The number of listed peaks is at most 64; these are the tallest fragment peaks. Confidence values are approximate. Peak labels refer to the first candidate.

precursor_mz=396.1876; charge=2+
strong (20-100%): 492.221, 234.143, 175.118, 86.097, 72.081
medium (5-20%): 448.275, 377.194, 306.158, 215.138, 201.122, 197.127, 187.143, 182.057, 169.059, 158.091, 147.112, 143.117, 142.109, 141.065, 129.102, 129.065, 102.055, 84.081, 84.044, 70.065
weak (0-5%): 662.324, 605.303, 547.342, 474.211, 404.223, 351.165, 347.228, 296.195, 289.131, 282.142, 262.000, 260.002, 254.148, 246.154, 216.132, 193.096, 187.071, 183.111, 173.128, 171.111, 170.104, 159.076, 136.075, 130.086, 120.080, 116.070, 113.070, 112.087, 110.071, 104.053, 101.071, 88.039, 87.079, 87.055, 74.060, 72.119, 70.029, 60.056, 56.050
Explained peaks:
84.044  E-18 immonium
86.097  L/I immonium
88.039  D immonium
102.055  a1
104.053  M immonium
112.087  R-17 immonium
143.117  int(GL-28)
158.091  y1-17
159.076  a2
169.059  b2-18
171.111  int(GL)
175.118  y1
187.071  b2
282.142  b3-18
289.131  y2-17
306.158  y2
377.194  y3
474.211  y4-18
492.221  y4
605.303  y5
662.324  y6
Putative IDs:
1. EGLDAMR | 0.99
PTMs: none
Elemental formula: C31H54N10O12S
Calculated mass: 790.3643 Da
Precursor mass error: -4.7 ppm
Organism: Nitrospira moscoviensis
Measured neutral mass: 790.361 Da

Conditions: Sample: Nitrospira moscoviensis. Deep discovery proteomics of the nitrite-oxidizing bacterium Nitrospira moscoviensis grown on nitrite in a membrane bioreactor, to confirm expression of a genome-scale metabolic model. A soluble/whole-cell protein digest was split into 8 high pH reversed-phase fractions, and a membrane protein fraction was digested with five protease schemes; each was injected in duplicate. The proteins had been digested by trypsin. Analysis was carried out on Q Exactive.